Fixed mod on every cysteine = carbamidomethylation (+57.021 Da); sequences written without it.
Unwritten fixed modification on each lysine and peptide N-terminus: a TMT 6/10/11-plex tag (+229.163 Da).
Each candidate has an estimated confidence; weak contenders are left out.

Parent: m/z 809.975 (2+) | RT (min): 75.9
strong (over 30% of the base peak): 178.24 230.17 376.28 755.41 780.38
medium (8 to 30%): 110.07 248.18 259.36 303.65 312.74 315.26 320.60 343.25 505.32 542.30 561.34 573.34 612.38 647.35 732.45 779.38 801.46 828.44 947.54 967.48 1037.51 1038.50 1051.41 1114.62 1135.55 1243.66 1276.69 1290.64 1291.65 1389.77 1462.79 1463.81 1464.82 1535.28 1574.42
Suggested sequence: LTEVSQNIEK
Probability correct: 0.99
Modifications: only the fixed ones
Chemical formula: C65[13C]8H125N15[15N]2O23
Explained intensity: 42%
Bond coverage: 6 of 9
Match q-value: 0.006
From protein: Formin binding protein 1 (FNBP1, A0ABI7YEJ4)
Residues: 486-495
Species: Felis catus
Observed mass: 1617.935 Da
Residues the ladder does not order: T2-E3, S5-Q6, N7-I8
Matched peaks: 230.17 cleaved tag, 315.26 a1, 343.25 b1, 376.28 y1, 505.32 y2, 573.34 b3, 732.45 y4, 801.46 parent-NH3 2+, 947.54 y6, 1114.62 b8, 1243.66 b9, 1276.69 y9

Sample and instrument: The biological material was derived from Felis catus. The digestion used trypsin. The spectra were recorded on Orbitrap Fusion Lumos.